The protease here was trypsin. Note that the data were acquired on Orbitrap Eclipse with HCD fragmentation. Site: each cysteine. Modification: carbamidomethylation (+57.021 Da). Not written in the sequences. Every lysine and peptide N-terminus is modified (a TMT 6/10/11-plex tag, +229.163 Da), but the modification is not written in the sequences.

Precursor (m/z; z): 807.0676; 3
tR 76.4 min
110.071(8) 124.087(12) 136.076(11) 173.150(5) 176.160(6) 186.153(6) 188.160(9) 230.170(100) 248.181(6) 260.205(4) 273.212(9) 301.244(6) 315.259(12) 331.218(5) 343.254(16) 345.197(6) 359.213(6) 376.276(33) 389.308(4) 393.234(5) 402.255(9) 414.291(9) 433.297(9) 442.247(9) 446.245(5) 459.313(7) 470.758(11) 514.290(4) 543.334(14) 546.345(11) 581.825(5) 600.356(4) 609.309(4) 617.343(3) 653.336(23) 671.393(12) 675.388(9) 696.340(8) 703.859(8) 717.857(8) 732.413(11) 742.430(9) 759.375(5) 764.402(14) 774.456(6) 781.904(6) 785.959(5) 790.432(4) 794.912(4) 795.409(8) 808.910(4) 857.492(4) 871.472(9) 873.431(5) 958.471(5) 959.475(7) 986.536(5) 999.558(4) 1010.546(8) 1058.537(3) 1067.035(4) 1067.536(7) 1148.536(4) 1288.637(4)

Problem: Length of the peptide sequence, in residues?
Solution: The peptide has 16 residues.

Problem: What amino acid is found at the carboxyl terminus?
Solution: K (lysine).

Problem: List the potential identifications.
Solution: LAEQAERYDEM(+15.99)VESM(+15.99)K
P(correct): 0.99

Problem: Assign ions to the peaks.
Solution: {"376.276": "y1", "343.254": "b1", "414.291": "b2", "543.334": "b3", "671.393": "b4", "742.430": "b5", "871.472": "b6", "514.290": "b7^2", "653.336": "b9^2", "717.857": "b10^2", "459.313": "y2-64", "546.345": "y3-64", "675.388": "y4-64", "774.456": "y5-64", "1010.546": "b7-17", "1288.637": "b9-17", "315.259": "a1", "136.076": "imm(Y)", "230.170": "tag ion"}